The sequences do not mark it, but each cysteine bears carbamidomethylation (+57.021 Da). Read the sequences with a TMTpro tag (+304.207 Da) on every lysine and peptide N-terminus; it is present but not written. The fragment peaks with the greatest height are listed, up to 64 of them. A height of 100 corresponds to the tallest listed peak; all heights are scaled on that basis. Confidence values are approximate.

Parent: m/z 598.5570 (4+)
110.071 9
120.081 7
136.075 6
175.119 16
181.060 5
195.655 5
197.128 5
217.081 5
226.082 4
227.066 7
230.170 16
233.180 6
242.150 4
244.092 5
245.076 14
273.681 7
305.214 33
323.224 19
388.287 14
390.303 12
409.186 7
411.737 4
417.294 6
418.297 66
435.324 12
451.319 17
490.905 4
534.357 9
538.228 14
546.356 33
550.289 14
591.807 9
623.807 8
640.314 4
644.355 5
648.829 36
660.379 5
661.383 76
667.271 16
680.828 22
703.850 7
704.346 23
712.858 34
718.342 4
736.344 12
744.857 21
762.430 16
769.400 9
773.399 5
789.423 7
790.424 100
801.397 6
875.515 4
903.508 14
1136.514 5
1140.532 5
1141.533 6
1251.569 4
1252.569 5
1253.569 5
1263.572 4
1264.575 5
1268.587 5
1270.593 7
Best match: LQDEIQNM[+15.9949]KEEM[+31.9898]AR - 90%
Mods: oxidation on M8 and dioxidation on M12
Precursor mass error: -3.3 ppm
Share of listed intensity explained: 71%
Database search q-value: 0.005
Organism: Homo sapiens
Order not fixed by the main ion series: M12-A13
Peak annotations: 175.119 y1; 217.081 internal DE-CO; 227.066 internal DE-H2O; 242.150 internal IQ; 244.092 internal QD; 245.076 internal DE; 305.214 cleaved tag; 390.303 a1; 409.186 y3; 418.297 b1; 538.228 y4; 546.356 b2; 550.289 y6++; 591.807 y7-CH4SO++; 623.807 y7++; 644.355 b3-NH3; 648.829 y8-CH4SO++; 661.383 b3; 667.271 y5; 680.828 y8++; 712.858 y9-CH4SO++; 736.344 y9-NH3++; 744.857 y9++; 762.430 a4; 769.400 y10-CH4SO++; 773.399 b4-NH3; 790.424 b4; 801.397 y10++; 875.515 a5; 903.508 b5

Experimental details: The sample comes from Homo sapiens. Cleavage enzyme: trypsin. The peptide ions were fragmented by HCD; the mass spectrometer was Orbitrap Exploris 480.